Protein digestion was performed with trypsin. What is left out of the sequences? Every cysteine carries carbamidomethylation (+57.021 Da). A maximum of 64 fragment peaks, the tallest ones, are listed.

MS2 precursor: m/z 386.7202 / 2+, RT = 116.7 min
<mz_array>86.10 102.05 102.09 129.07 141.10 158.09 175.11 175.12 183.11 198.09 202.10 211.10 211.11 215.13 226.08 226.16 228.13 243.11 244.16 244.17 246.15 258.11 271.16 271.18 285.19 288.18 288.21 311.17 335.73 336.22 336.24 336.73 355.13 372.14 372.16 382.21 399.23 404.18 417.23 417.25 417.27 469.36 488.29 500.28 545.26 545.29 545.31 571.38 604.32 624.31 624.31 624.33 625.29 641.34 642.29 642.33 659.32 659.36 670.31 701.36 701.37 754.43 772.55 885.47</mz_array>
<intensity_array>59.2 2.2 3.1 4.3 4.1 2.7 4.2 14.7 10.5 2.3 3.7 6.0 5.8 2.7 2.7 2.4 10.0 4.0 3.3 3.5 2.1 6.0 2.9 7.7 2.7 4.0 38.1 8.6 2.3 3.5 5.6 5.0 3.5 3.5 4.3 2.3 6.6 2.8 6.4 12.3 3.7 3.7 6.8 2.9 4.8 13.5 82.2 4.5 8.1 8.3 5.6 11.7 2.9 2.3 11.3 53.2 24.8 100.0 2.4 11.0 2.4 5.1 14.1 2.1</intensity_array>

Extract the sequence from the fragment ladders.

Precursor m/z 386.7202 at 2+ works out to 771.426 Da neutral mass.

y ladder from the C-terminus, baseline water + proton = 19.018:
y1 175.12: +156.10 = R
y2 288.21: +113.09 = L/I
y3 417.25: +129.04 = E
y4 488.29: +71.04 = A
y5 545.31: +57.02 = G
y6 659.36: +114.05 = N
Difference between MH+ and the last y ion: 113.07 = L/I

Record: peptide INGAEIR, matched; mass 771.424 Da, calculated. Caveat: nothing in these steps tells L from I.

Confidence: very high, 99%
What each peak is: 175.12 y1, 288.21 y2, 417.25 y3, 488.29 y4, 545.31 y5, 659.36 y6, 228.13 b2, 158.09 y1-NH3, 271.18 y2-NH3, 399.23 y3-H2O, 641.34 y6-H2O, 642.33 y6-NH3, 211.11 b2-NH3, 129.07 internal-GA, 243.11 internal-NGA, 258.11 internal-GAE, 372.16 internal-NGAE, 86.10 L/I immonium, 102.05 E immonium